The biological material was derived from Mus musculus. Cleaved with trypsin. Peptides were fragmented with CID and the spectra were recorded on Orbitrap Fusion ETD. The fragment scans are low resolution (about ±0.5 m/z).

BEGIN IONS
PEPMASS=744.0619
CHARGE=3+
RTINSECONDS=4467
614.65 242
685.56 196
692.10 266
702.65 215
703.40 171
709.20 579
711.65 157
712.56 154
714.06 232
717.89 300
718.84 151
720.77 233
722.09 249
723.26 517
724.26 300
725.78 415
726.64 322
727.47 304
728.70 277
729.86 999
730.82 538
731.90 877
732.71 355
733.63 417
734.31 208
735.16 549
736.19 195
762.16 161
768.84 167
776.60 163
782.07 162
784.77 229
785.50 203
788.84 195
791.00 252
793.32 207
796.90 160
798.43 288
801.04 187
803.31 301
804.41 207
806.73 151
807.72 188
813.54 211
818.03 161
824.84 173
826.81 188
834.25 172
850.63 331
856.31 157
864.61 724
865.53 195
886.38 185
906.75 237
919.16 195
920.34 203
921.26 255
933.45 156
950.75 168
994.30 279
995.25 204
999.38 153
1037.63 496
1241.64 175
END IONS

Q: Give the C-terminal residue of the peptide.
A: Lysine, written K.

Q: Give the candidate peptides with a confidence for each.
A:
1) [Carbamyl]-LSSSIVHEIDSILGNKPYSK: 85%

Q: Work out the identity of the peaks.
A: y19++ 1037.63; y15++ 850.63; y18++ 994.30; y7 793.32; y14++ 801.04; y17++ 950.75